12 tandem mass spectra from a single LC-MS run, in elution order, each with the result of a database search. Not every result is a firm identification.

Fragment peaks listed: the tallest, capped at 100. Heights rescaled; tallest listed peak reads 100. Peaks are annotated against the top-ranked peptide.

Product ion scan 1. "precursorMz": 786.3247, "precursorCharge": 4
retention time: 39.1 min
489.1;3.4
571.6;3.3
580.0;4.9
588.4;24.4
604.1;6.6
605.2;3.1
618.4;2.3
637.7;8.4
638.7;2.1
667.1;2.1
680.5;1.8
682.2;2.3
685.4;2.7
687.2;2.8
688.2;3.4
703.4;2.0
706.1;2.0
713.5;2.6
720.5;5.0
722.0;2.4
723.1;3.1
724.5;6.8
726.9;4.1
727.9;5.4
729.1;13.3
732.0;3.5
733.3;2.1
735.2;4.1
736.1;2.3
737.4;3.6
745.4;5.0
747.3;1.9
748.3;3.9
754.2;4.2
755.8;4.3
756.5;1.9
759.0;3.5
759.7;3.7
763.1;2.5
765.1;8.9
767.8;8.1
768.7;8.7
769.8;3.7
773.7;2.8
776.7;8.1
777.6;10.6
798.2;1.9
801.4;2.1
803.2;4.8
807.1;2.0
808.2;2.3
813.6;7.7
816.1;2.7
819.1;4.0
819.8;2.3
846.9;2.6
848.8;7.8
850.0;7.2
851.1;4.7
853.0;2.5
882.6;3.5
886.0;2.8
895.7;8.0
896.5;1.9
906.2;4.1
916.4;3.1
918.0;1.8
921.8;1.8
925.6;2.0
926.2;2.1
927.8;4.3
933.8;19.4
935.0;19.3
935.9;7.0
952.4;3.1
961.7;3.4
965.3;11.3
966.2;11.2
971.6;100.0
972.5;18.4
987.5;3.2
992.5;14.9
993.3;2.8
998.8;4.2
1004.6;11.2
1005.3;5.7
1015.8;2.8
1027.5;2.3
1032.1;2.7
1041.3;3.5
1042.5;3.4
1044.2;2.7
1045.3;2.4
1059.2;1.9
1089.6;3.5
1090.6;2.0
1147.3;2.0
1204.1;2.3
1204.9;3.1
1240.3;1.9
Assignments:
971.6	y27(3+)
933.8	y26(3+)
992.5	y19(2+)
965.3	y9
1004.6	y28(3+)
765.1	b21(3+)
637.7	b11(2+)
776.7	y22(3+)
604.1	y6
735.2	y7
489.1	y5
605.2	y6 M+1
687.2	b6
736.1	y7 M+1
Plausible peptides: {"MVLNNDQKDTDGDGRGDAC[Carbamidomethyl]DDDMDGDGIK": 0.99}
Formula: C120H192N38O55S3
Share of listed intensity explained: 35%
Cleavages seen: 12 of 28

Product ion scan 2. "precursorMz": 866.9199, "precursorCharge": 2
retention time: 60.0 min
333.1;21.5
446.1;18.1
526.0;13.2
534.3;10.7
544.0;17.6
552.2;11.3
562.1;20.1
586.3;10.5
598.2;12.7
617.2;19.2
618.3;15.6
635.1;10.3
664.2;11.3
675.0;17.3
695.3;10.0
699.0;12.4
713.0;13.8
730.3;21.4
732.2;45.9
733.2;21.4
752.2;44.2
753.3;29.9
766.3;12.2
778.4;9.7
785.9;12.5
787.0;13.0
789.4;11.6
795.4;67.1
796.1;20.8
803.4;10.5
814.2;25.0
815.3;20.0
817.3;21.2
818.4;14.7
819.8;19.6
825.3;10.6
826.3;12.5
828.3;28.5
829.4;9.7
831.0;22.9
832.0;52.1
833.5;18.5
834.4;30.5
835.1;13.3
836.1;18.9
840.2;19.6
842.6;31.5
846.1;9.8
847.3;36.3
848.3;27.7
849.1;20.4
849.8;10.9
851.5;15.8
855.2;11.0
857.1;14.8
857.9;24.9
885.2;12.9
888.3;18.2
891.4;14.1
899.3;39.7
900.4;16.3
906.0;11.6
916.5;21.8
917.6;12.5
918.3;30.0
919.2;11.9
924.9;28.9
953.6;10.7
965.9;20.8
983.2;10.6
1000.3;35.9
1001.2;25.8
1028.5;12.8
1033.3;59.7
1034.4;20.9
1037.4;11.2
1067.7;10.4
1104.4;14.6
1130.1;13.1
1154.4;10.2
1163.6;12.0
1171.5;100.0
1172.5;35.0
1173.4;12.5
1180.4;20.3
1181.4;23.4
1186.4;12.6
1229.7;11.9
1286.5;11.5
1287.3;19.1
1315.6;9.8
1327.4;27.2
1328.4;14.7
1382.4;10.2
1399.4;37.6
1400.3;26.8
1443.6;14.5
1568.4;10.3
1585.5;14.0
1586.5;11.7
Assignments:
1171.5	y11
1172.5	y11 M+1
857.9	parent-H2O(2+)
916.5	b11
333.1	a4
730.3	y6 or y15(2+)
817.3	y7 or a10
562.1	b7
617.2	y5
888.3	y8 or a11
917.6	b11 M+1
1229.7	b14
534.3	a7
1315.6	y13
Plausible peptides: {"SGESGGSPGEASILDELK": 0.90}
Formula: C71H117N19O31
Share of listed intensity explained: 17%
Cleavages seen: 5 of 17

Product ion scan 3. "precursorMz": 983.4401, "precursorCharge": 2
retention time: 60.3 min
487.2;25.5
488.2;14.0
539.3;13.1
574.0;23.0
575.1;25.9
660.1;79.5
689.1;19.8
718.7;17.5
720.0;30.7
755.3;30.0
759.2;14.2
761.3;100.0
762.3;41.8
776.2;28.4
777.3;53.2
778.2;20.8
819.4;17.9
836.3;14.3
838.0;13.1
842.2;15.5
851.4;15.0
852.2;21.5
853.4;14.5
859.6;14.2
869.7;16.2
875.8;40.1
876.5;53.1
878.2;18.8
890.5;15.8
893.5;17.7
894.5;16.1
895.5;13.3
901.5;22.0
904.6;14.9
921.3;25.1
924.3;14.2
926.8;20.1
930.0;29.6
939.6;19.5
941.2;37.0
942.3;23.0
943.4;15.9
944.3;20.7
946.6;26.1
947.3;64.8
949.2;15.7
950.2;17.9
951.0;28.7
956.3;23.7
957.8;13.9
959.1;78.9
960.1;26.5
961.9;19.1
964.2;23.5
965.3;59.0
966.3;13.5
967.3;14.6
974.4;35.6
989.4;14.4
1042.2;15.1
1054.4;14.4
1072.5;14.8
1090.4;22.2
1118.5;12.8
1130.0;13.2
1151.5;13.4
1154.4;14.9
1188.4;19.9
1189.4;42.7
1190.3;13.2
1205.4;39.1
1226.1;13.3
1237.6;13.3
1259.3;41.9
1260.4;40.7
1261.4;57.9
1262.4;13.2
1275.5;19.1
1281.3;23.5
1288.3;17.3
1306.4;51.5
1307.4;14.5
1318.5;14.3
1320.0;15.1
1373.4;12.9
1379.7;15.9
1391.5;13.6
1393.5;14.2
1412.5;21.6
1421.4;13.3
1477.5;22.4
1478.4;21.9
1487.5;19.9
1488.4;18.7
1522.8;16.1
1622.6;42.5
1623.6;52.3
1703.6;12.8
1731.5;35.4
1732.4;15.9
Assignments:
761.3	y6
660.1	y5
777.3	b6
876.5	y7
1306.4	b11
1189.4	y10
762.3	y6 M+1
1205.4	b10
974.4	parent-H2O(2+)
1731.5	y14
1090.4	b9
778.2	b6 M+1
878.2	b7
1288.3	b11-H2O
1732.4	y14 M+1
1307.4	b11 M+1
989.4	y8
1318.5	y11
759.2	b6-H2O
1190.3	y10 M+1
Plausible peptides: {"SM[Oxidation]SYYETVLDTPEMQR": 0.90}
Formula: C83H128N20O31S2
Share of listed intensity explained: 28%
Cleavages seen: 8 of 15

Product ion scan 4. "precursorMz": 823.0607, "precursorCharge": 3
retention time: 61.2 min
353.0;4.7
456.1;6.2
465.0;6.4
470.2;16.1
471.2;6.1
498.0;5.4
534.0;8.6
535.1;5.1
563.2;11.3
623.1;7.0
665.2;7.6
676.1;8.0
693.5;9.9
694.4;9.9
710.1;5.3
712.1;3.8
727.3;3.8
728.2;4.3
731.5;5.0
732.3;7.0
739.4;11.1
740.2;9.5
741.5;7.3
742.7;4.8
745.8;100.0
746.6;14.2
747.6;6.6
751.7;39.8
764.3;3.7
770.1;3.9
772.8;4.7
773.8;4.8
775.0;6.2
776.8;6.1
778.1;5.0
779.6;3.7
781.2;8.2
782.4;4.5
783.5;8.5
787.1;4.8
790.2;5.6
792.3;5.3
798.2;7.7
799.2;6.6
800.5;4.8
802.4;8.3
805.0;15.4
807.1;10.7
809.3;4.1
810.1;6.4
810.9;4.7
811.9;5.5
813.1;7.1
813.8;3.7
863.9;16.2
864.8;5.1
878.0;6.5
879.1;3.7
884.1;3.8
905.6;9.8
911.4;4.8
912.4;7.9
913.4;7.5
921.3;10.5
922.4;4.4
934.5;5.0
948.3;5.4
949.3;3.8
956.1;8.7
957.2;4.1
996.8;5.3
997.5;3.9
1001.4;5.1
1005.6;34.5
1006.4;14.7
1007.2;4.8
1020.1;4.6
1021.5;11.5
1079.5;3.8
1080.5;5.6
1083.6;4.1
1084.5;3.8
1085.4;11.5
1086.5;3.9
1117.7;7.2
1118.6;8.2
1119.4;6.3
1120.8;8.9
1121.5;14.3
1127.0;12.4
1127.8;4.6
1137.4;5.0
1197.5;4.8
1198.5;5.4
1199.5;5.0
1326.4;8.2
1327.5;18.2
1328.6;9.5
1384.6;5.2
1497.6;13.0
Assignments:
863.9	y21(2+) or b22(2+)
807.1	y19(2+)
781.2	b10-NH3
1326.4	y15
1198.5	b16
1199.5	b16 M+1
1020.1	y25(2+)
782.4	b10-NH3 M+1
Plausible peptides: {"RSAGGSAGPGGATGGGIGGGDEPGSPAQGK": 0.60, "another sequence or form": 0.40}

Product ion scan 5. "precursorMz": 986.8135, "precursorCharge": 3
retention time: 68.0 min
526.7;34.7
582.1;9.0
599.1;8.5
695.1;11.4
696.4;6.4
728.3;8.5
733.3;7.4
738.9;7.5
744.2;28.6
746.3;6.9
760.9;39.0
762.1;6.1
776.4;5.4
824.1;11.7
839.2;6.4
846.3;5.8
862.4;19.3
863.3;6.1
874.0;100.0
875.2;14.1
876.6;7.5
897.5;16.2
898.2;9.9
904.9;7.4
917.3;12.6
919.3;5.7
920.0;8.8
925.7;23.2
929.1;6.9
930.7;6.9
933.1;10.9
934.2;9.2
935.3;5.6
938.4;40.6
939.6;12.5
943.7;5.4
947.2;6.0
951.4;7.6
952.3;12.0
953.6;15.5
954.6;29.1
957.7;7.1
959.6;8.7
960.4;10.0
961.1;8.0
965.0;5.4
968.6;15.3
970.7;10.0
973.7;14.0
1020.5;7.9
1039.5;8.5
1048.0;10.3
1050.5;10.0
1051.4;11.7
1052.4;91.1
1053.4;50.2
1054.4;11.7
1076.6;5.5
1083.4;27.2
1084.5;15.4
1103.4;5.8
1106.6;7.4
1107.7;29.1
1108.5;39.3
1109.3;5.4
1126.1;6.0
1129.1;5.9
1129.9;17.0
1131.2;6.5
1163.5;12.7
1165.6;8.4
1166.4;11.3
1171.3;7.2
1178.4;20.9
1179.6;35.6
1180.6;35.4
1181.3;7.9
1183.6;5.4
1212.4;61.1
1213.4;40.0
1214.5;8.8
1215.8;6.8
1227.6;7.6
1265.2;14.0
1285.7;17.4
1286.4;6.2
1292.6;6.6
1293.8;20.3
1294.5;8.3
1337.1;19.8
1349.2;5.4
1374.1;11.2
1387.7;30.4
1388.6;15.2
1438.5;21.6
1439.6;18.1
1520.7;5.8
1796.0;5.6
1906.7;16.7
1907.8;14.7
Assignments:
874.0	y15(2+)
1052.4	y9
1212.4	b10
1053.4	y9 M+1
938.4	y16(2+)
1213.4	b10 M+1
1108.5	y19(2+)
760.9	y13(2+)
526.7	y9(2+)
744.2	b6
1083.4	b9
1438.5	b12
1293.8	b22(2+)
1439.6	b12 M+1
1285.7	y22(2+)
1906.7	b16
897.5	b15(2+)
1084.5	b9 M+1
1907.8	b16 M+1
1163.5	y20-H2O(2+)
952.3	b8-H2O
1050.5	y18-H2O(2+)
582.1	y5-NH3
599.1	y5
728.3	y6
1165.6	y10
1294.5	y11
839.2	y7-NH3
1520.7	y13
Plausible peptides: {"FIQPEEPELEPEPEEIPVQEPEPEK": 0.99}
Formula: C133H200N28O48
Share of listed intensity explained: 50%
Cleavages seen: 11 of 24

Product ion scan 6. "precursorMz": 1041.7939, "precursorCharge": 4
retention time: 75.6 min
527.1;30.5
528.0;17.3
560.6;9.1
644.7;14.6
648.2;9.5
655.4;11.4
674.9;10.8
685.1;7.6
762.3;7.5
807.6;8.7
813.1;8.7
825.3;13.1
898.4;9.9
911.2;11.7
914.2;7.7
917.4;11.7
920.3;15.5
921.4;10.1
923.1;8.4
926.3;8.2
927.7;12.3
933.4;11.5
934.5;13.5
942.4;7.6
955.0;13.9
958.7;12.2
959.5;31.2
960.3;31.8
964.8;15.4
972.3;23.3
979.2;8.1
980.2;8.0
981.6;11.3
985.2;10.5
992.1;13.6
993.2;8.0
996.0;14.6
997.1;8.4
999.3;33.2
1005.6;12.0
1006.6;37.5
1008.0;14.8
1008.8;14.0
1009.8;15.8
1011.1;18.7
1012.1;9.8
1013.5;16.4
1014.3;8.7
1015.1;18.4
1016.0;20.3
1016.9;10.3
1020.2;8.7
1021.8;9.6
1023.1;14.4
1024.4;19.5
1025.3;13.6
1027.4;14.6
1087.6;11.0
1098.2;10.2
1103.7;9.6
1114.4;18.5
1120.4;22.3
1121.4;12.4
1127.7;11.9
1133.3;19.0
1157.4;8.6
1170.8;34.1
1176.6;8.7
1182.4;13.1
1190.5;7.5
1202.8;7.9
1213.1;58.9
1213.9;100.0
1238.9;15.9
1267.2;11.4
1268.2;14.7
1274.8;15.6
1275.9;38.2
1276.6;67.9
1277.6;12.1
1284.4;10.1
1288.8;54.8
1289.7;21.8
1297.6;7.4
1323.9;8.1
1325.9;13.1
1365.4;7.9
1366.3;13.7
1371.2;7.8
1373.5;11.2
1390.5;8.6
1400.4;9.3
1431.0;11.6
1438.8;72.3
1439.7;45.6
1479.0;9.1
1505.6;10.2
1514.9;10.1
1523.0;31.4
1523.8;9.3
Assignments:
1438.8	b25(2+)
1288.8	y13
1275.9	b22(2+) or y24(2+)
1170.8	b32(3+)
1523.0	b27(2+)
959.5	b8 or b25(3+)
527.1	y5
1120.4	y11
1289.7	y13 M+1
825.3	y8
1121.4	y11 M+1
655.4	y6
942.4	b8-NH3
Plausible peptides: {"QLMEEAKEPAFPELKPNLEPMQPEVPAPVVGLQPPASR": 0.90}
Formula: C187H299N47O56S2
Share of listed intensity explained: 22%
Cleavages seen: 5 of 37

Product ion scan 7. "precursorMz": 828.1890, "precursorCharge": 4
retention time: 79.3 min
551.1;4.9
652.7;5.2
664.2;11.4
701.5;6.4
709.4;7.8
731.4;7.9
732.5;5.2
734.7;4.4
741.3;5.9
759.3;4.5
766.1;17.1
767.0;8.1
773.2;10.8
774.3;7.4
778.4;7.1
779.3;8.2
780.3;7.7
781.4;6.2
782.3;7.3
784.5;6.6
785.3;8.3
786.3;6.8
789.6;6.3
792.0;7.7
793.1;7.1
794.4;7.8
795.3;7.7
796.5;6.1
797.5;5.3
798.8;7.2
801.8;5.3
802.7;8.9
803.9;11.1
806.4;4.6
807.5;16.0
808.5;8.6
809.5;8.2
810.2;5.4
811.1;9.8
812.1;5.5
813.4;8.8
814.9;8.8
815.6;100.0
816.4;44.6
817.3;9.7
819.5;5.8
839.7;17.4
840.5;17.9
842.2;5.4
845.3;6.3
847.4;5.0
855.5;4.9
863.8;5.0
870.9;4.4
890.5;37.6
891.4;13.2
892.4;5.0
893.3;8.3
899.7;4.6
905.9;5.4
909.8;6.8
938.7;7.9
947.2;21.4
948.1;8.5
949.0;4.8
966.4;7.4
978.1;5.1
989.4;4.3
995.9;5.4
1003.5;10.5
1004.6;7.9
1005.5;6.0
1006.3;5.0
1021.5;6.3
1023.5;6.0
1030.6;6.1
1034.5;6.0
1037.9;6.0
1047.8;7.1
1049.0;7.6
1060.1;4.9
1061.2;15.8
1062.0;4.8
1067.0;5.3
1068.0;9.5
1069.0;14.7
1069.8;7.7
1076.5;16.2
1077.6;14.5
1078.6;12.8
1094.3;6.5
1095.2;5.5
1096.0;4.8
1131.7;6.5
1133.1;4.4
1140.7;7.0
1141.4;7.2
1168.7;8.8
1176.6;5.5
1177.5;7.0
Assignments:
816.4	b14(2+)
890.5	y16(2+)
947.2	y17(2+)
840.5	y15(2+)
766.1	b13(2+)
807.5	b14-H2O(2+)
1061.2	y19(2+)
1003.5	y18(2+) or y26-H2O(3+)
989.4	y9
Plausible peptides: {"GNLEQVKEYQDLLTPLLHQTTEGYPVVPK": 0.90}
Formula: C150H237N37O47
Share of listed intensity explained: 20%
Cleavages seen: 5 of 28

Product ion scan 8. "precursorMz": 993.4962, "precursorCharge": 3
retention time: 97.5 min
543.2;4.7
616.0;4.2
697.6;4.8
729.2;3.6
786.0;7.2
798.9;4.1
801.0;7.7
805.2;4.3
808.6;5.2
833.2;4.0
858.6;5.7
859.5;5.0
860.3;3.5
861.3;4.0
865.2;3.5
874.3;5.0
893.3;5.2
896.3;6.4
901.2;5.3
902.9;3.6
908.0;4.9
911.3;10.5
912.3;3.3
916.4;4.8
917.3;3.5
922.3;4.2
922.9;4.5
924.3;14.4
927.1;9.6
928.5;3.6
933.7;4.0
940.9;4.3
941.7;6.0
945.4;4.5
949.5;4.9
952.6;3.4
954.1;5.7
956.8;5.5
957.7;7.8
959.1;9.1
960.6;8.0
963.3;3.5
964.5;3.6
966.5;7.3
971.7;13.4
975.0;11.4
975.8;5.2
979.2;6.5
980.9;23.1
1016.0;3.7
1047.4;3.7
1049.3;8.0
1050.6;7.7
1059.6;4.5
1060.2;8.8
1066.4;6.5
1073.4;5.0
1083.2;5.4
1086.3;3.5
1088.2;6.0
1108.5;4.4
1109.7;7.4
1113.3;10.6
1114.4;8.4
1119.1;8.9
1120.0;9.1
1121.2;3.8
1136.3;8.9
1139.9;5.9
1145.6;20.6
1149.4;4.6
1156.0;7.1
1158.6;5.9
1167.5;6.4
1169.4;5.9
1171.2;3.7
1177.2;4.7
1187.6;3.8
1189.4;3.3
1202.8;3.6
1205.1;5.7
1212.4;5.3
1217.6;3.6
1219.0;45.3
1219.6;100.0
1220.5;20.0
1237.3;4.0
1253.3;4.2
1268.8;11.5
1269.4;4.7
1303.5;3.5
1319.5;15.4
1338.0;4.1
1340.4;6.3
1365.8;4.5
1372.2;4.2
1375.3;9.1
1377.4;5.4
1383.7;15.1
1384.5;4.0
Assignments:
1219.0	y22(2+)
980.9	y18(2+)
1145.6	y21(2+)
1319.5	y24(2+)
1383.7	y25(2+)
924.3	y17(2+)
1268.8	y23(2+)
1119.1	b21(2+)
Plausible peptides: {"VLETVFDDVIM[Oxidation]VDVLDSGDSAHLTLMK": 0.75, "VLETVFDDVIMVDVLDSGDSAHLTLM[Oxidation]K": 0.15}

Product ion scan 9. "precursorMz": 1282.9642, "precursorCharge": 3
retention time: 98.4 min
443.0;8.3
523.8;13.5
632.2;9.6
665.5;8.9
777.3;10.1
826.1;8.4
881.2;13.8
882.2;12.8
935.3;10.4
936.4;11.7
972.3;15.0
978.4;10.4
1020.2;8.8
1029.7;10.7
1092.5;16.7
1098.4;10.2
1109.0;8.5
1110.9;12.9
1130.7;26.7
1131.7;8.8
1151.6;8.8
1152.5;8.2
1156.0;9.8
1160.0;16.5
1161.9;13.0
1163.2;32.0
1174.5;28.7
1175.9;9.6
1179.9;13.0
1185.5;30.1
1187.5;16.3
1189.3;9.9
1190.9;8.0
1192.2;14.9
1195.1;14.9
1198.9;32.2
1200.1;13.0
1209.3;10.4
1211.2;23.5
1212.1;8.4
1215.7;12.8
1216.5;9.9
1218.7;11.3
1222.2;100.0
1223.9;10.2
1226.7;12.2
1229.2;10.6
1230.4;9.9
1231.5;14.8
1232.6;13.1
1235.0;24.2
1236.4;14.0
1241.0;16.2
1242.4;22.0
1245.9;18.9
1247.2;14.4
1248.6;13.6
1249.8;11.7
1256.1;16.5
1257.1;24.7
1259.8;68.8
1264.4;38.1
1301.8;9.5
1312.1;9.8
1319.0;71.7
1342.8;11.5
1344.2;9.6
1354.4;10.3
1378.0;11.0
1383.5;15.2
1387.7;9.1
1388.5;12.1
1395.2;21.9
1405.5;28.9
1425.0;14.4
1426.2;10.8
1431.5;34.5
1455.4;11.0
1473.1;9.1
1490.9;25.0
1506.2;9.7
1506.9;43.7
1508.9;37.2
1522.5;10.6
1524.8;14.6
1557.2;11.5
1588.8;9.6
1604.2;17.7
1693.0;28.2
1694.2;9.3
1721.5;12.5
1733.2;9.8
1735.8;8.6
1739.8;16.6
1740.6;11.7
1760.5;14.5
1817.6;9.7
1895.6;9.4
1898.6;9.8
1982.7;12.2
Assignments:
1198.9	b23(2+)
1163.2	y11
1405.5	b14
1092.5	y10 or b21(2+)
1342.8	b26(2+)
1557.2	b31(2+)
1378.0	b27(2+)
1455.4	b29(2+)
632.2	b7
1109.0	y21(2+)
Plausible peptides: {"ASATGMIIMDSVEVPEENVLPNVSSLAGPFGC[Carbamidomethyl]LNTAR": 0.60, "another sequence or form": 0.40}

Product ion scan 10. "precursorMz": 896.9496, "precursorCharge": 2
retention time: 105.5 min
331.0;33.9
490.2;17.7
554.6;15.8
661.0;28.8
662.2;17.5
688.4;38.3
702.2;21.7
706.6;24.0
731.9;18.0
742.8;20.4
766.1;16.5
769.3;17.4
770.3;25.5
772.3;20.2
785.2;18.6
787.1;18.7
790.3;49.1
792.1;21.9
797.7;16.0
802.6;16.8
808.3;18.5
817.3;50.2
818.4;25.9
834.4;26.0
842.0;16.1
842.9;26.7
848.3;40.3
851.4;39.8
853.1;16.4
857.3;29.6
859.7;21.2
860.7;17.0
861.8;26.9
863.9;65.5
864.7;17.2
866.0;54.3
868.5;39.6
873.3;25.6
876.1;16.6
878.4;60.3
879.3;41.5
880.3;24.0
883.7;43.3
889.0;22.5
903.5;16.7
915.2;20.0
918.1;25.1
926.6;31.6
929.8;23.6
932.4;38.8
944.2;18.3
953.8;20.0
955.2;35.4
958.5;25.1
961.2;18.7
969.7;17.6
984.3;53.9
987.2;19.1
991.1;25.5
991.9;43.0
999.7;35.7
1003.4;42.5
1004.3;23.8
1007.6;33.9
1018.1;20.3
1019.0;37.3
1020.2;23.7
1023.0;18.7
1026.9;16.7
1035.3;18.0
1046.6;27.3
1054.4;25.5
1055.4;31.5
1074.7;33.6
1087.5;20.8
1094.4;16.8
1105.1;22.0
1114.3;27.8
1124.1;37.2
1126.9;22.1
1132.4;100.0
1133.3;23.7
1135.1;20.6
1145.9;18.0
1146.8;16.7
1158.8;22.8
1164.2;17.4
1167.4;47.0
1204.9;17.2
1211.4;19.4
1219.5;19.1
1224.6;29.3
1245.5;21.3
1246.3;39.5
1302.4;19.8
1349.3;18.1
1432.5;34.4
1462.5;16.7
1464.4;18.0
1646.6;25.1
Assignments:
1132.4	y10
790.3	b7
1003.4	y9
688.4	y6
331.0	y3
661.0	b6
1646.6	b15
1004.3	y9 M+1
1133.3	y10 M+1
1245.5	y11
1087.5	b10-H2O
772.3	b7-H2O
1462.5	b13
Plausible peptides: {"DFVDALEDSLEEVALK": 0.90}
Formula: C79H125N17O30
Share of listed intensity explained: 16%
Cleavages seen: 6 of 15

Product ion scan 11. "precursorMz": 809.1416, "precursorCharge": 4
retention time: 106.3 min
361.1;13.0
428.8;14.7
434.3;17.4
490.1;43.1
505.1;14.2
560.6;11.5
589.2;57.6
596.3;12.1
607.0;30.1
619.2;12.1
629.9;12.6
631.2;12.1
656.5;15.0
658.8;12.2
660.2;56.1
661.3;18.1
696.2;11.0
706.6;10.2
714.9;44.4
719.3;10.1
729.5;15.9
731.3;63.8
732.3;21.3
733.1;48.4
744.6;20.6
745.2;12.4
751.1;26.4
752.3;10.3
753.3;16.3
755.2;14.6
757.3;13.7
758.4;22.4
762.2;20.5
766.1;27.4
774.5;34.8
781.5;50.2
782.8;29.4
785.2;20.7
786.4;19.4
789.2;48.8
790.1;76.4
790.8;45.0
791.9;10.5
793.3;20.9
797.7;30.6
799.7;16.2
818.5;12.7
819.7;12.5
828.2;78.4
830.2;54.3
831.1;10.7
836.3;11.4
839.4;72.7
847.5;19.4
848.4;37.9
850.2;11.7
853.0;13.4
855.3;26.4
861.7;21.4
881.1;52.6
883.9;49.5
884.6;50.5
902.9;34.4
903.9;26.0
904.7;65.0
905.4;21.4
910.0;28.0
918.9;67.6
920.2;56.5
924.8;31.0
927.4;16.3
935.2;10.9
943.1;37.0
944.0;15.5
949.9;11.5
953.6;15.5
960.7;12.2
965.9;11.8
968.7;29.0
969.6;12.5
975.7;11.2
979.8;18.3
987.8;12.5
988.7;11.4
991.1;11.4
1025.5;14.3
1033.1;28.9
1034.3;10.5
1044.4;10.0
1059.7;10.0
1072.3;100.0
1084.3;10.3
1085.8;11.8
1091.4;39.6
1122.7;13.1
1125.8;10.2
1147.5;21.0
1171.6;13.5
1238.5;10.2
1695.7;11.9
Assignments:
1072.3	y19(2+)
881.1	b8
1091.4	b10
766.1	b15(2+)
762.2	y6
434.3	y3
505.1	y4
Plausible peptides: {"MYPTDDSAPLPAGTLDQPLFEVIQEAMQR": 0.90}
Formula: C142H221N35O47S2
Share of listed intensity explained: 11%
Cleavages seen: 6 of 28

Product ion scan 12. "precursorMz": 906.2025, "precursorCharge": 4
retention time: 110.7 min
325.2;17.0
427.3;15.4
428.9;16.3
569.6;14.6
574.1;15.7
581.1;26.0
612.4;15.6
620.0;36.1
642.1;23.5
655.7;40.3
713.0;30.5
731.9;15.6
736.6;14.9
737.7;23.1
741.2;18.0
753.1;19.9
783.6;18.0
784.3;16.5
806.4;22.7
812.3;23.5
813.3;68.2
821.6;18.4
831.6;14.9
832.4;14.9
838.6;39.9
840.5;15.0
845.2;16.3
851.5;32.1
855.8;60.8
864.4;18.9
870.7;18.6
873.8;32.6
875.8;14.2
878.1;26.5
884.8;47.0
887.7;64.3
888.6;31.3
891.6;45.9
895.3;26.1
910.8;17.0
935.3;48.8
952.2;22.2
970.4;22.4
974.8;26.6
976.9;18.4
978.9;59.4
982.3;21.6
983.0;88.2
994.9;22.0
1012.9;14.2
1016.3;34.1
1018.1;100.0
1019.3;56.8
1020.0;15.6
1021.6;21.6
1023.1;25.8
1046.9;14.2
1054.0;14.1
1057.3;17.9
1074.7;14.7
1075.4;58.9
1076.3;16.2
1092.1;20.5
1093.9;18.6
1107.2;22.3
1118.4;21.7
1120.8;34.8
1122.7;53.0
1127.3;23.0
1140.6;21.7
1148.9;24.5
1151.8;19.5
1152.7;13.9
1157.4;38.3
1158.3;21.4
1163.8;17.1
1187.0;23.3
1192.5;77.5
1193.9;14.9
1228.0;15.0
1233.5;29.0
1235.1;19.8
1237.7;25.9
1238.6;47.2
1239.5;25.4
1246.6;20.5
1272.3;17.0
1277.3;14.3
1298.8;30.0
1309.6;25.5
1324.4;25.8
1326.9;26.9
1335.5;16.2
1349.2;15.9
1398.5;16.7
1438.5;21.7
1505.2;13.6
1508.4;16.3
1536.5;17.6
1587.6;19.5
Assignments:
1018.1	y17(2+)
1192.5	y20(2+)
1075.4	y18(2+)
1238.6	b12
1157.4	y19(2+)
1309.6	b13
1239.5	b12 M+1
Plausible peptides: {"DLILLVNDTAAVAYDPMENEC[Carbamidomethyl]YLTALAEQIPR": 0.60, "another sequence or form": 0.40}

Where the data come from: Protease for the digest: trypsin. The fragments were produced by CID. Fragment m/z values are accurate only to about 0.5.